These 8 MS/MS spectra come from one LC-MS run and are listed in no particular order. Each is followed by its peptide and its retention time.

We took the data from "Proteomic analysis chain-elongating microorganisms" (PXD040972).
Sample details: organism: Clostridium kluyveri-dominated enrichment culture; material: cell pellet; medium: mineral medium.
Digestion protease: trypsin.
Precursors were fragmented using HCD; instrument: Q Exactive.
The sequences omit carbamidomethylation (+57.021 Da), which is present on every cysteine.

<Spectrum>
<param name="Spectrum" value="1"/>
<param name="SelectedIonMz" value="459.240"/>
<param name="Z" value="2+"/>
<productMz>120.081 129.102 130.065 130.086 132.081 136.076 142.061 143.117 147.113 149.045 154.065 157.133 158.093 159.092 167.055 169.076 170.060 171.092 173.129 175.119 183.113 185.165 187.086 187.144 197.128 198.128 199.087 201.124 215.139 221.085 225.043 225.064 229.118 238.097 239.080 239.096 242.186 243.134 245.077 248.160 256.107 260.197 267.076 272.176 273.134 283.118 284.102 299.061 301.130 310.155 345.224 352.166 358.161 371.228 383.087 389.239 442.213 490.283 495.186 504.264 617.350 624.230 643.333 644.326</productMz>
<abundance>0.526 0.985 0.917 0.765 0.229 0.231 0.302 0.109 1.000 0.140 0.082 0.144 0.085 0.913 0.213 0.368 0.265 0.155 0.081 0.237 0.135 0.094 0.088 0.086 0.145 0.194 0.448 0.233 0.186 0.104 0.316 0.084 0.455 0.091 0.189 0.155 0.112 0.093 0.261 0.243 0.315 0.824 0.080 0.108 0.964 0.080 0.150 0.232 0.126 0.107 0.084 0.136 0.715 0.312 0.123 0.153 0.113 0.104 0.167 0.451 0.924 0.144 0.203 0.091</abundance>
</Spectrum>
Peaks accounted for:
- 129.102: y1-H2O
- 130.086: y1-NH3
- 147.113: y1
- 159.092: imm. W
- 242.186: y2-H2O
- 260.197: y2
- 273.134: a2
- 283.118: b2-H2O
- 284.102: b2-NH3
- 301.130: b2
- 358.161: int LDE
- 371.228: y3-H2O
- 389.239: y3
- 504.264: y4
- 617.350: y5
Proposed peptides: {"NWLDEIK": 0.98}
Recorded at 80.1 min

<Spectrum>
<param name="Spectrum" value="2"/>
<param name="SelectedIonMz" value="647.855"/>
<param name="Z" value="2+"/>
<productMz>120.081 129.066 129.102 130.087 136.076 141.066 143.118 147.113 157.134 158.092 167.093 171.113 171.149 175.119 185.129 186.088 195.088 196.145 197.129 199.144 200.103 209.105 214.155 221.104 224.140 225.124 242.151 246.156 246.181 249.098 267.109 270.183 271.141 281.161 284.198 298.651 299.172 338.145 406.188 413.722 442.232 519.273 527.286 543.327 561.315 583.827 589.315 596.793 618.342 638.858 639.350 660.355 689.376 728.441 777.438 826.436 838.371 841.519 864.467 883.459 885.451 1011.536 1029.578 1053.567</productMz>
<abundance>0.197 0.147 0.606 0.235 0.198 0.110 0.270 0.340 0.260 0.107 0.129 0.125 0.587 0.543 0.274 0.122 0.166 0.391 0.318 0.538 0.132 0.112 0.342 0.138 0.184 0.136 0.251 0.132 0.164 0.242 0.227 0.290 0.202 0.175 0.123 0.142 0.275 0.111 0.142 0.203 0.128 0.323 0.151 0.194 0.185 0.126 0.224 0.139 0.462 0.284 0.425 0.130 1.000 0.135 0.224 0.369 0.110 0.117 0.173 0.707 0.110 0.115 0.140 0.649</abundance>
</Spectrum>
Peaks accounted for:
- 143.118: int LG-CO
- 158.092: y1-NH3
- 167.093: int GH-CO
- 171.113: int LG
- 175.119: y1
- 195.088: int GH
- 209.105: int HA
- 214.155: a2
- 224.140: b2-H2O
- 225.124: b2-NH3
- 242.151: b2
- 246.156: y2
- 281.161: b3-H2O
- 284.198: int LGL
- 299.172: b3
- 406.188: y3
- 413.722: y7²⁺
- 442.232: y8²⁺
- 519.273: y4
- 527.286: y10²⁺
- 583.827: y11²⁺
- 589.315: b6-NH3
- 618.342: y5
- 638.858: precursor-H2O²⁺
- 639.350: precursor-NH3²⁺
- 689.376: y6
- 826.436: y7
- 883.459: y8
- 1053.567: y10
Proposed peptides: {"QLGLGHAVLCAR": 0.99}
Recorded at 47.1 min

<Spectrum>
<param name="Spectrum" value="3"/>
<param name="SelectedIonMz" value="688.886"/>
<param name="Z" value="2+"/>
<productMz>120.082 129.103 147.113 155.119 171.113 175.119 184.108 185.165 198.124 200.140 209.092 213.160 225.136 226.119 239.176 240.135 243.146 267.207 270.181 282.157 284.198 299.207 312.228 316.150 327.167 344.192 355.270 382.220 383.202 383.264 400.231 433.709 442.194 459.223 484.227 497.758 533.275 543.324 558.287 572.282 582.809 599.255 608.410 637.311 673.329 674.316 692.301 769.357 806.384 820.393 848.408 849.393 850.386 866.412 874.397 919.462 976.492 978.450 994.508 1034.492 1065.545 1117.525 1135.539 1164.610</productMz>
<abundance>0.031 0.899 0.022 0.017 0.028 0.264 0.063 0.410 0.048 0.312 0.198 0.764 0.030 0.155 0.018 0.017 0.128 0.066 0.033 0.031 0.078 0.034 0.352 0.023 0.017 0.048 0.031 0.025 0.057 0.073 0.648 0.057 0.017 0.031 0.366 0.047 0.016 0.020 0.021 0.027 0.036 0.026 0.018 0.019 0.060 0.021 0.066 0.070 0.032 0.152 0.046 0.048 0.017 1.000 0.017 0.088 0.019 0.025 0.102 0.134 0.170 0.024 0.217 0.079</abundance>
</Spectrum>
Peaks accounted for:
- 171.113: int VA
- 175.119: y1
- 185.165: a2
- 200.140: int AK
- 213.160: b2
- 284.198: int LVA
- 299.207: int VAK
- 312.228: b3
- 355.270: a4
- 383.264: b4
- 433.709: y8²⁺
- 484.227: y4
- 497.758: y9²⁺
- 533.275: y10²⁺
- 582.809: y11²⁺
- 599.255: y5
- 608.410: b6
- 769.357: y7
- 848.408: y8-H2O
- 849.393: y8-NH3
- 866.412: y8
- 976.492: y9-H2O
- 994.508: y9
- 1065.545: y10
- 1164.610: y11
Proposed peptides: {"VLVAKPGLDGHDR": 0.99}
Recorded at 23.6 min

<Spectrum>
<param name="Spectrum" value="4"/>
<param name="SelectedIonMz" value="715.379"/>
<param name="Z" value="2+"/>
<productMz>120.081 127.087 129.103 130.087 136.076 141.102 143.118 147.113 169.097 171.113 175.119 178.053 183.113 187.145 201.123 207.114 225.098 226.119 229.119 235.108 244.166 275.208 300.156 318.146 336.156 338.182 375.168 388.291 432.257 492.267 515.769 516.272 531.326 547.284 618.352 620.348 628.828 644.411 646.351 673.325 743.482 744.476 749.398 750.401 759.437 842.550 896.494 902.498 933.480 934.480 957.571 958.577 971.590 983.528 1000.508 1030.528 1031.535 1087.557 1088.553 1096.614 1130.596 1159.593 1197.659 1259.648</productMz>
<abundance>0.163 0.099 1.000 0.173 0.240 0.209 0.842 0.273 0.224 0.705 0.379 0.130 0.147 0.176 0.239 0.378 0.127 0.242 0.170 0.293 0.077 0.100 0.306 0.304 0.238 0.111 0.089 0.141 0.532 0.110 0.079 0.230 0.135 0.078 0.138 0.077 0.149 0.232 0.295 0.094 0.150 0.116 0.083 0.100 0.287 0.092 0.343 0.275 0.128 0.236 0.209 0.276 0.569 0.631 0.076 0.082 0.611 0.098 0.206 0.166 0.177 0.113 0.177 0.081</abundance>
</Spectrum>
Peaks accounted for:
- 129.103: y1-H2O
- 130.087: y1-NH3
- 143.118: a2
- 147.113: y1
- 171.113: b2
- 275.208: y2
- 300.156: b3
- 388.291: y3
- 516.272: y9²⁺
- 618.352: y5
- 902.498: y8
- 1031.535: y9
- 1130.596: y10
- 1259.648: y11
Proposed peptides: {"AVEVEGNIDDLKK": 0.99}
Recorded at 43.9 min

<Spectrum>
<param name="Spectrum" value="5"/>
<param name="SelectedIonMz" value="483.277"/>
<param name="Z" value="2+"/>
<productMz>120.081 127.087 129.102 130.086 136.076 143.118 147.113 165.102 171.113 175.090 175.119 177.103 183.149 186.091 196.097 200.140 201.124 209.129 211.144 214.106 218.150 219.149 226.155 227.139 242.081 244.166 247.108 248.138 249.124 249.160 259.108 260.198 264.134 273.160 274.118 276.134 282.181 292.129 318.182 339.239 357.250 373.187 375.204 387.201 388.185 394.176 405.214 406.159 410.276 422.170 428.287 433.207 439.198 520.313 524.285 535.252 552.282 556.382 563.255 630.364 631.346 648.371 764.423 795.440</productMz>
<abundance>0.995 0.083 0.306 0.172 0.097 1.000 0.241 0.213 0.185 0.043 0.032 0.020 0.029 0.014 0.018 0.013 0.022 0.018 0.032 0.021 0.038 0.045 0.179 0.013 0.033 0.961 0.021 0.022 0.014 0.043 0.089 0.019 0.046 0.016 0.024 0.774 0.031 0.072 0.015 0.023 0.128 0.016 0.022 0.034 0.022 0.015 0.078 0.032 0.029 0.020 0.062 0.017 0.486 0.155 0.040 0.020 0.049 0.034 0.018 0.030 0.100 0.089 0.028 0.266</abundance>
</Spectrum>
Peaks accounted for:
- 120.081: imm. F
- 129.102: y1-H2O
- 130.086: y1-NH3
- 136.076: imm. Y
- 143.118: a2
- 147.113: y1
- 171.113: b2
- 183.149: int LP-CO
- 211.144: int LP
- 226.155: y2-H2O
- 227.139: y2-NH3
- 244.166: y2
- 248.138: int FQ-CO
- 264.134: int QY-CO
- 276.134: int FQ
- 292.129: int QY
- 318.182: b3
- 339.239: y3-H2O
- 357.250: y3
- 375.204: int VFQ
- 405.214: int QYL
- 439.198: int FQY
- 520.313: y4
- 552.282: int FQYL
- 631.346: y5-NH3
- 648.371: y5
- 795.440: y6
Proposed peptides: {"AVFQYLPK": 0.99}
Recorded at 66.9 min

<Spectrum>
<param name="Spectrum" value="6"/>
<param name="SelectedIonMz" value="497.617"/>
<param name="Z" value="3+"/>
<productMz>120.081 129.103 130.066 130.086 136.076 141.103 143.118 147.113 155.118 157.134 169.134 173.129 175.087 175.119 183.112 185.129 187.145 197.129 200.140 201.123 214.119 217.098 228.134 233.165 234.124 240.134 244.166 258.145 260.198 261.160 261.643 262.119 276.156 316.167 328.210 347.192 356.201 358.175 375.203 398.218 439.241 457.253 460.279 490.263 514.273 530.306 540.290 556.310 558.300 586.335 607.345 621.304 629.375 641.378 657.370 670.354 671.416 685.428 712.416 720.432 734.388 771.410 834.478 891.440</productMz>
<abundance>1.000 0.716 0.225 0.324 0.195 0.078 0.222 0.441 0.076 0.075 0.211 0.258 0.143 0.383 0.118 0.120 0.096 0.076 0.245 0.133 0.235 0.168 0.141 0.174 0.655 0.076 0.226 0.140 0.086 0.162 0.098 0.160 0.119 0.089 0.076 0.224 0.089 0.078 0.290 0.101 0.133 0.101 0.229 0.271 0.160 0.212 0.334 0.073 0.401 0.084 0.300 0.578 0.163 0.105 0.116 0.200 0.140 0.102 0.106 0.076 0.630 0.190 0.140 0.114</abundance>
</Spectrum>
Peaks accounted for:
- 120.081: imm. F
- 129.103: y1-H2O
- 130.066: y2-NH3²⁺
- 130.086: y1-NH3
- 147.113: y1
- 258.145: y2-H2O
- 276.156: y2
- 328.210: a4
- 347.192: y3
- 356.201: b4
- 375.203: int NIF
- 439.241: b5-H2O
- 457.253: b5
- 460.279: y4
- 530.306: a6
- 540.290: b6-H2O
- 558.300: b6
- 607.345: y5
- 629.375: a7
- 657.370: b7
- 720.432: y6
- 771.410: b8
- 834.478: y7
Proposed peptides: {"RAGATTVNIFLAEK": 0.99}
Recorded at 60.5 min

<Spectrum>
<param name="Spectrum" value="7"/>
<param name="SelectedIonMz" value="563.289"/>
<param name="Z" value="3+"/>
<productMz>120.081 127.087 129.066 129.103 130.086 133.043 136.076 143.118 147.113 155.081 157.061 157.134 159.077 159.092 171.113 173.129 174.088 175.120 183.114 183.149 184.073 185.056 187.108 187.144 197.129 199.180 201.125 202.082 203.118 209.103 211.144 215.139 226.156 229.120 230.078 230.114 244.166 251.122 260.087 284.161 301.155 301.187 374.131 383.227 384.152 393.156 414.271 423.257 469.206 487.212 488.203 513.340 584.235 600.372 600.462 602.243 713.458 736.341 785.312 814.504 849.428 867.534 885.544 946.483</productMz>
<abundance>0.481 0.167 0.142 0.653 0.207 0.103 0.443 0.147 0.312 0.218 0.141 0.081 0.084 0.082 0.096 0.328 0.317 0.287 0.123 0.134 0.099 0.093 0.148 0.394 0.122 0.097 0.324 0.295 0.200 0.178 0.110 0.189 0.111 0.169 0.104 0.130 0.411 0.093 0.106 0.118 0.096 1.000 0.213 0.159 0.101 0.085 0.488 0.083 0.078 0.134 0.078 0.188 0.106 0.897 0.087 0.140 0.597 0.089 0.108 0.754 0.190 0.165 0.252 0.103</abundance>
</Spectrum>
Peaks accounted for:
- 127.087: int GP-CO
- 129.103: y1-H2O
- 130.086: y1-NH3
- 143.118: int IG-CO
- 147.113: y1
- 155.081: int GP
- 159.077: int SA
- 171.113: int IG
- 173.129: int LS-CO
- 174.088: a2
- 183.114: int LS-H2O
- 184.073: b2-H2O
- 185.056: b2-NH3
- 187.108: int SV
- 187.144: int TL-CO
- 197.129: int TL-H2O
- 201.125: int LS
- 202.082: b2
- 215.139: int TL
- 226.156: y2-H2O
- 229.120: int DL
- 230.078: int DN
- 244.166: y2
- 260.087: int SGD
- 284.161: y3-NH3
- 301.187: y3
- 374.131: b4
- 414.271: y4
- 469.206: b5-H2O
- 487.212: b5
- 513.340: y5
- 584.235: b6-H2O
- 600.372: y6
- 602.243: b6
- 713.458: y7
- 785.312: b8-H2O
- 814.504: y8
- 867.534: y9-H2O
- 885.544: y9
Proposed peptides: {"NSGDLDNSATLSVIGPK": 0.99}
Recorded at 69.8 min

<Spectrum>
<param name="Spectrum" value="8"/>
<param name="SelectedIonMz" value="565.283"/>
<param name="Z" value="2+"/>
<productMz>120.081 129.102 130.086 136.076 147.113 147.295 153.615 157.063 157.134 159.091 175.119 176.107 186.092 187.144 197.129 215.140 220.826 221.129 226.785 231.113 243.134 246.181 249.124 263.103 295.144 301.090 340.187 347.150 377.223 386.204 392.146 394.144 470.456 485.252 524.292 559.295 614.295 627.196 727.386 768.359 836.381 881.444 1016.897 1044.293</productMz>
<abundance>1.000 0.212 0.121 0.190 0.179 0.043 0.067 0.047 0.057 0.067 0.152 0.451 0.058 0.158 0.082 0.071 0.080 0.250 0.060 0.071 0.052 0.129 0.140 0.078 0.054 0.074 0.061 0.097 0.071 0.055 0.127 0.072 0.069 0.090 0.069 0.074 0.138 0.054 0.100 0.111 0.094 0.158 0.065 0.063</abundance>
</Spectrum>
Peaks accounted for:
- 120.081: imm. F
- 129.102: y1-H2O
- 130.086: y1-NH3
- 147.113: y1
- 187.144: int TI-CO
- 197.129: int TI-H2O
- 215.140: int TI
- 221.129: a2
- 231.113: b2-H2O
- 243.134: int IE
- 246.181: y2
- 249.124: b2
- 263.103: int DF
- 377.223: y3
- 392.146: int EDF
- 394.144: int DFM
- 524.292: y4
- 768.359: y6
- 881.444: y7
Proposed peptides: {"FTIEDFMVK": 0.99}
Recorded at 105.2 min